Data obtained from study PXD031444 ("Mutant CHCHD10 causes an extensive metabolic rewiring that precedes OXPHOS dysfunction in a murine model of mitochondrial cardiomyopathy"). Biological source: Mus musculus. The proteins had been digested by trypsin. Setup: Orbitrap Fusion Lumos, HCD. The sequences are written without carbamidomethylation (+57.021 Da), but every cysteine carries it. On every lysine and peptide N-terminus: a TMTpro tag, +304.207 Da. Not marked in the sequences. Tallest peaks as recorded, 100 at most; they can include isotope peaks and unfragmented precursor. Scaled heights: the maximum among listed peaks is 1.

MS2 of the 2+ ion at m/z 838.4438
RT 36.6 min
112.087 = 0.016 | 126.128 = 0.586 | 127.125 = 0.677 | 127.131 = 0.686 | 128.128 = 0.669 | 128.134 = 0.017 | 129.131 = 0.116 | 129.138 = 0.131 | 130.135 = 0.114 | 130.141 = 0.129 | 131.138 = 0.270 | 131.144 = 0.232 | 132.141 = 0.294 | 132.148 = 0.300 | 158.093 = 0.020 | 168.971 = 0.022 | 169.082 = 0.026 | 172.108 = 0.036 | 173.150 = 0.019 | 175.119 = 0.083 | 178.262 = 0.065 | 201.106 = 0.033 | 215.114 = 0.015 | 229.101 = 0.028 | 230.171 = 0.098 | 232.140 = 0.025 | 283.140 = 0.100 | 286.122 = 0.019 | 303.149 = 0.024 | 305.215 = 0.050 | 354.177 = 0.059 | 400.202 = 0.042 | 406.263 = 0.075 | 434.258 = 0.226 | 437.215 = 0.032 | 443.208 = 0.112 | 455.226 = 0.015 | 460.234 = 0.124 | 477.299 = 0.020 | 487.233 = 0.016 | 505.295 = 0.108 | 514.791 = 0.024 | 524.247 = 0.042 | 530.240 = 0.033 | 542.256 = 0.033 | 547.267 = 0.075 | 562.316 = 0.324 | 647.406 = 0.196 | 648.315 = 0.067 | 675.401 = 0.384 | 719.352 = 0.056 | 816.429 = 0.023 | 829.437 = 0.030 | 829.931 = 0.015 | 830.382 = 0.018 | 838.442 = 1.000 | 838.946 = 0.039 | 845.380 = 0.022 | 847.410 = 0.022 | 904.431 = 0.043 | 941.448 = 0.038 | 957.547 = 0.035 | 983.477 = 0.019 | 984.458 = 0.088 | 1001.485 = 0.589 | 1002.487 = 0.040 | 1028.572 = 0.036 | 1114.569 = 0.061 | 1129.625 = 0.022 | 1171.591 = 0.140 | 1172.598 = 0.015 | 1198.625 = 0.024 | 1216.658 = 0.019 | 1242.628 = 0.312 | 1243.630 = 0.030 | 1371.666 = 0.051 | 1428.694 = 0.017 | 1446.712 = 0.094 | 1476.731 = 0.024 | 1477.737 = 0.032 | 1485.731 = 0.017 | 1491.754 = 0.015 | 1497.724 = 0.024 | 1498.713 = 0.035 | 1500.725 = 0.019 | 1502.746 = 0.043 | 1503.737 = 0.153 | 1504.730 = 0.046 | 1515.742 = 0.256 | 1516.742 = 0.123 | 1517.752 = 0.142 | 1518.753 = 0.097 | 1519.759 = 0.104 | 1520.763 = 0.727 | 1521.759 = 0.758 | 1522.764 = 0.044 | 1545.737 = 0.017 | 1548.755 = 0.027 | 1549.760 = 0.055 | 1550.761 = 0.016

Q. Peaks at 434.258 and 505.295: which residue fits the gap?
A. The distance between the peaks is 71.037, which fits the residue mass of alanine (A), 71.037.

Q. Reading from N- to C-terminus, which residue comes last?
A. Arginine (R)

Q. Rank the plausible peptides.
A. EAGLPGQATSPMGR
Confidence: very high

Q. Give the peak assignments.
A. 175.119 is y1, 232.140 is y2, 460.234 is y4, 547.267 is y5, 648.315 is y6, 719.352 is y7, 847.410 is y8, 904.431 is y9, 1001.485 is y10, 1114.569 is y11, 1171.591 is y12, 1242.628 is y13, 434.258 is b1, 505.295 is b2, 562.316 is b3, 675.401 is b4, 1028.572 is b8, 1129.625 is b9, 1216.658 is b10, 158.093 is y1-NH3, 215.114 is y2-NH3, 443.208 is y4-NH3, 530.240 is y5-NH3, 830.382 is y8-NH3, 983.477 is y10-H2O, 984.458 is y10-NH3, 406.263 is a1, 477.299 is a2, 647.406 is a4, 829.437 is precursor-H2O++, 838.442 is precursor++, 201.106 is int PM-CO, 229.101 is int PM, 283.140 is int PGQ, 286.122 is int PMG, 354.177 is int PGQA, 455.226 is int PGQAT, 542.256 is int PGQATS, 112.087 is immonium R-NH3, 305.215 is whole tag, 126.128 is reporter, 127.125 is reporter, 127.131 is reporter, 128.128 is reporter, 128.134 is reporter, 129.131 is reporter, 129.138 is reporter, 130.135 is reporter, 130.141 is reporter, 131.138 is reporter, 131.144 is reporter, 132.141 is reporter, 132.148 is reporter, 829.931 is precursor-H2O++ isotope, 838.946 is precursor++ isotope, 1002.487 is y10 isotope, 1172.598 is y12 isotope, 1243.630 is y13 isotope